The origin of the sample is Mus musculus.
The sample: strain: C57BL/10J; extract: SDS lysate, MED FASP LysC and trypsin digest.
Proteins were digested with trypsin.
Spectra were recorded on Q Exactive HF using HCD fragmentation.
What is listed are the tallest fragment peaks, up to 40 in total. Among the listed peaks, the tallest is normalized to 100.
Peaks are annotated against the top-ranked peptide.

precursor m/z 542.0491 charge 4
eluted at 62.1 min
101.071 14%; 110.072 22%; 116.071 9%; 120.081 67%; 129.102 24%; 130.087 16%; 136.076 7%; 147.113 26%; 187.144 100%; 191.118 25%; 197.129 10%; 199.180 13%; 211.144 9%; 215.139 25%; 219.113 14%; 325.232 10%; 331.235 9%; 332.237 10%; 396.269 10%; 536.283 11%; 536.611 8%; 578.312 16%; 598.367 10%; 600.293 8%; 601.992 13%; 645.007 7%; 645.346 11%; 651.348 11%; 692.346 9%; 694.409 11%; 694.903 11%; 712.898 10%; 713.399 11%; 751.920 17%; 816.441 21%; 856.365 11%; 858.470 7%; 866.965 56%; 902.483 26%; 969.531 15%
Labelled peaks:
147.113: y1 +K
694.409: y12 2+
751.920: y13 2+ +D
816.441: y14 2+ +E
866.965: y15 2+ +T
578.312: y15 3+
902.483: y16 2+ +A
601.992: y16 3+
215.139: b2 +TL
129.102: y1-H2O
130.087: y1-NH3
116.071: y2-NH3 2+
197.129: b2-H2O
187.144: a2
191.118: int. FA-CO
219.113: int. FA
101.071: imm Q
120.081: imm F
Best match: TLFATEDSLEVRRQSLATK
Est. probability: 90%
Modifications: none
Formula: C93H157N27O32
Monoisotopic mass: 2164.1488 Da
Protein match: Unconventional myosin-Ic (Myo1c, Q9WTI7)
Position in protein: 722-740
Protein's organism: Mus musculus
Residues the ladder does not order: T1-L2, S8-T18